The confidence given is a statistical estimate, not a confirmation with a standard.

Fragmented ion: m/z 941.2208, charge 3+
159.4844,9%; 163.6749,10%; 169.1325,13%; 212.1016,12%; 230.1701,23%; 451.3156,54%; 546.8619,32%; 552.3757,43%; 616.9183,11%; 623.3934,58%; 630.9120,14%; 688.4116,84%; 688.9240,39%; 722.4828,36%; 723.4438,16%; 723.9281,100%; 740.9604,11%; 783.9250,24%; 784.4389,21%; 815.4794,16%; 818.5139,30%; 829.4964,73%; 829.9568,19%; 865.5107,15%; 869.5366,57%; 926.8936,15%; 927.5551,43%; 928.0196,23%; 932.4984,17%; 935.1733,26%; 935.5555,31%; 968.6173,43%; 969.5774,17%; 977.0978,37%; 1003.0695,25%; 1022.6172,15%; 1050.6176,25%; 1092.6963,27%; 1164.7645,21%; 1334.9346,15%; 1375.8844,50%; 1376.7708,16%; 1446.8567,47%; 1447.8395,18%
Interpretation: (tmtpro)-QK(tmtpro)LNPADAPNPVVFVATK(tmtpro)
Estimated confidence: 99%
Calculated mass: 2820.6683 Da
Precursor error: -9.8 ppm
Explained intensity: 61%
Backbone bonds with an ion: 11 of 17
Residues the ladder does not order: Q1-N4, P5-A6, P9-N10, P11-V12
Peak labels: {"451.3156": "y1", "546.8619": "b4(2+)", "552.3757": "y2", "623.3934": "y3", "630.9120": "b6(2+)", "688.4116": "b7(2+)", "722.4828": "y4", "723.9281": "b8(2+)", "829.4964": "b10(2+)", "865.5107": "y14(2+)", "869.5366": "y5", "927.5551": "b12(2+)", "935.5555": "prec-NH3(3+)", "968.6173": "y6", "977.0978": "b13(2+)", "1050.6176": "b14(2+)", "1092.6963": "b4", "1446.8567": "b8"}

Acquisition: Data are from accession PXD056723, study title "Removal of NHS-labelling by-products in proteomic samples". Organisms in this study: Homo sapiens and Bos taurus. Experimental condition: strain: Expi293; material: cell line tryptic peptides; treatment: Tris quench. The proteins were cleaved with trypsin. The instrument was Orbitrap Ascend, and the fragmentation method was HCD.